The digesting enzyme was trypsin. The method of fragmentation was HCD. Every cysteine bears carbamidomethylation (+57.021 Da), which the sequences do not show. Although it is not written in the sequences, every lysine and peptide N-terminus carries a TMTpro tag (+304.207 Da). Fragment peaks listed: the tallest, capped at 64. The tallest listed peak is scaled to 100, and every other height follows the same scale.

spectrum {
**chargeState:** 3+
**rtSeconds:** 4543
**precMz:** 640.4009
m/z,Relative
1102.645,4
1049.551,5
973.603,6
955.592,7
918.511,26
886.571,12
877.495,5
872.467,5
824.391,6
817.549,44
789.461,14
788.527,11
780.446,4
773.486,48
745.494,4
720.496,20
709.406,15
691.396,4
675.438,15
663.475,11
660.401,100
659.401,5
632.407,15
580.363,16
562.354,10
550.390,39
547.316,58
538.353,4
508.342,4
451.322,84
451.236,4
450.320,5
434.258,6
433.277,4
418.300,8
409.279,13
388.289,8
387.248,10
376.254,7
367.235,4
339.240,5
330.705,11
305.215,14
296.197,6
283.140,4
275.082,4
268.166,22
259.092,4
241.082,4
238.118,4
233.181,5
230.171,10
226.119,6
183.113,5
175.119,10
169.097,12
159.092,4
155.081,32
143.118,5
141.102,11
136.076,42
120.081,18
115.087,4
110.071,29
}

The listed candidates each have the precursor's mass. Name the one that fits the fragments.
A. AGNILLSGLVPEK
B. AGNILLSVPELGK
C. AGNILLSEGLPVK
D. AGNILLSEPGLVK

Candidate D: AGNILLSEPGLVK. b and y ions with a match: 9 for A, 9 for B, 12 for C and 14 for D.

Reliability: almost certain, 99%
Peaks accounted for: int. PG (155.081), int. PGL (268.166), tag ion (305.215), int. PGLV (367.235), b1 (376.254), y5++ (409.279), b2 (433.277), y1 (451.322), b3 (547.316), y2 (550.390), a4 (632.407), b4 (660.401), y3 (663.475), y4 (720.496), a5 (745.494), b5 (773.486), y5 (817.549), b6 (886.571), b7-H2O (955.592), b7 (973.603), b8 (1102.645)
Looks chimeric with: ELLEEMYEEK/3 at m/z 641.01, with y2 (580.363), y3 (709.406), y4 (872.467), b5 (918.511), b6 (1049.551)